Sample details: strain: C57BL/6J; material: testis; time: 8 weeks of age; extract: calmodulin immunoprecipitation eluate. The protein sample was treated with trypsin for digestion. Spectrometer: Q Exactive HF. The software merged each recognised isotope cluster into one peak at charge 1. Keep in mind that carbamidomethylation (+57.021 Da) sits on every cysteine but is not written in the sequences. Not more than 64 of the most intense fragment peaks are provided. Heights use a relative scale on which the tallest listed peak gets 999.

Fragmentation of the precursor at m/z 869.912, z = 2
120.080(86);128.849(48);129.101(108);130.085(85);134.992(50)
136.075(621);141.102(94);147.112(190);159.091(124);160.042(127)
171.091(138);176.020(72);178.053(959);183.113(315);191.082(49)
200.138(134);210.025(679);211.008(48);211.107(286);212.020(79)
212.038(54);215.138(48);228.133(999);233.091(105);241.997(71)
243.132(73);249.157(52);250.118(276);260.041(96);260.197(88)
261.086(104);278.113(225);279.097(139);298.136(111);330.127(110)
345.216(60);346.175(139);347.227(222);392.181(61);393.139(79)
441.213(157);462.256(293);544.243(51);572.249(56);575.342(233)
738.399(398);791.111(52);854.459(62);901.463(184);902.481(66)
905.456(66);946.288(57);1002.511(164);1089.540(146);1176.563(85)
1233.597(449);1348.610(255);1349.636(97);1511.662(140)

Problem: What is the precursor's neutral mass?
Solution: 1737.809 Da, which is the difference m/z − 1.00728 multiplied by 2.

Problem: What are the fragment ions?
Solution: {"147.11": "y1", "260.20": "y2", "347.23": "y3", "462.26": "y4", "575.34": "y5", "738.40": "y6", "901.46": "y7", "1002.51": "y8", "1089.54": "y9", "1176.56": "y10", "1233.60": "y11", "1348.61": "y12", "228.13": "b2", "129.10": "y1-H2O", "130.09": "y1-NH3", "211.11": "b2-NH3", "200.14": "a2", "250.12": "int. NY-CO", "278.11": "int. NY", "279.10": "int. YD", "392.18": "int. YLD", "393.14": "int. NYD", "136.08": "imm(Y)"}

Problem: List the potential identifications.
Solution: INYDGSSTYYLDSLK
Match confidence: 0.99

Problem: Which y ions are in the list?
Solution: y1, y2, y3, y4, y5, y6, y7, y8, y9, y10, y11 and y12.

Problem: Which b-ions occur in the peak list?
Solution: b2.